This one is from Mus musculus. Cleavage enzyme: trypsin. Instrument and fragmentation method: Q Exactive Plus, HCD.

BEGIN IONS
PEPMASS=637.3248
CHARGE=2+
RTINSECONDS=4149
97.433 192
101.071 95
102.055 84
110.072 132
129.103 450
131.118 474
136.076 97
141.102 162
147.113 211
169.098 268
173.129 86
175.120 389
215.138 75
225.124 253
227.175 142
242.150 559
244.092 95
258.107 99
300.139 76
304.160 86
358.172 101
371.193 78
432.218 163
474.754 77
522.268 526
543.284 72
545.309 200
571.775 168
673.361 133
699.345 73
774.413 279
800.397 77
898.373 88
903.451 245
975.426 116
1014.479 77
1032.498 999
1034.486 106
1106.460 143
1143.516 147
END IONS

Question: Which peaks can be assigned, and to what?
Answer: imm Q at 101.071 | imm E at 102.055 | y1 at 175.120 | b2-17 at 225.124 | b2 at 242.150 | int QE at 258.107 | y2 at 304.160 | b3 at 371.193 | y3 at 432.218 | y4 at 545.309 | y9-18^2 at 571.775 | y5 at 673.361 | y6 at 774.413 | y7 at 903.451 | y8-18 at 1014.479 | y8 at 1032.498 | y9-17 at 1143.516

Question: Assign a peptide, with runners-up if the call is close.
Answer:
1. LQEETQLQER 99%